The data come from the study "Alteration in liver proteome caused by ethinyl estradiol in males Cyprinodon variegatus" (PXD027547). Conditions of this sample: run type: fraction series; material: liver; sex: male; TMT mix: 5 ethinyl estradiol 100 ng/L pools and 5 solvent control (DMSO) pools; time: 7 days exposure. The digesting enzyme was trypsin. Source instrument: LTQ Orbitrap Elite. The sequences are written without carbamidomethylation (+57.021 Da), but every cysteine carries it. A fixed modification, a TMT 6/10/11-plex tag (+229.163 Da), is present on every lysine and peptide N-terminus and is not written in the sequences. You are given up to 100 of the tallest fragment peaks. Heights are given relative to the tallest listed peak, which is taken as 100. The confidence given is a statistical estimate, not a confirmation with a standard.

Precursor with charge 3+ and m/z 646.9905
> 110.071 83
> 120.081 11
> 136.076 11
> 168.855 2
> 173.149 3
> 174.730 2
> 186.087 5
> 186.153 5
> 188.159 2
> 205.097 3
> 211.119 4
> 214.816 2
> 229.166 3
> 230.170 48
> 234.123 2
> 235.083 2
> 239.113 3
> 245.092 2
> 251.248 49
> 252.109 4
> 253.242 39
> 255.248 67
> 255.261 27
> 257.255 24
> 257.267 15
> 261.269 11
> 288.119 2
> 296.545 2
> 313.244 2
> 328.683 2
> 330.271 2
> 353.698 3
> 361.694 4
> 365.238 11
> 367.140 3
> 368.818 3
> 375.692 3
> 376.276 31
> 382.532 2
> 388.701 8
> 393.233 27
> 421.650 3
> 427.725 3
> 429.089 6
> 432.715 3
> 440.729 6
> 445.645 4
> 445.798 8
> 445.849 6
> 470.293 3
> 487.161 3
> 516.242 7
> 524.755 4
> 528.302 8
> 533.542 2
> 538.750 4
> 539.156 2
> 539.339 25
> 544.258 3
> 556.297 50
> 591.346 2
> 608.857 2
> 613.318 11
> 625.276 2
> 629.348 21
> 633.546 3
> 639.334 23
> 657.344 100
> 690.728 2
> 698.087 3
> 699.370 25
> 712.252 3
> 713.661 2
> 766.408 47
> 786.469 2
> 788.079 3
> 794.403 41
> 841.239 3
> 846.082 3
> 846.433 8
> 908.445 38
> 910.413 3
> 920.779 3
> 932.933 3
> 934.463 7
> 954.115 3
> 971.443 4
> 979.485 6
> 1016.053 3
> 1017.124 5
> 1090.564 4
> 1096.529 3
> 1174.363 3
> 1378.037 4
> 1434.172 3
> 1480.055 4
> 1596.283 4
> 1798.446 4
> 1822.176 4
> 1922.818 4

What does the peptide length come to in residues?
Length: 11 residues.

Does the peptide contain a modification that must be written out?
No, none.

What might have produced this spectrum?
YYTHNANFCYK
Conf.: 0.99
Close rivals: n/a

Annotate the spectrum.
y1 (376.276), y2 (539.339), y3 (699.370), y4 (846.433), b1 (393.233), b2 (556.297), b3 (657.344), b4 (794.403), b5 (908.445), b6 (979.485), b3-18 (639.334), b4-18^2 (388.701), b7-17^2 (538.750), a1 (365.238), a2 (528.302), a3 (629.348), a4 (766.408), internal NA (186.087), internal TH-28 (211.119), internal TH (239.113), internal HN (252.109), imm H (110.071), imm F (120.081), imm Y (136.076), tag ion (230.170)

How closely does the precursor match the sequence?
Theory gives m/z 646.9906; the error is then -0.2 ppm.

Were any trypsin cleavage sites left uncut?
None were missed.

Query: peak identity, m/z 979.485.
That's b6 at m/z 979.485, in other words the first 6 residues (YYTHNA), charge 1+.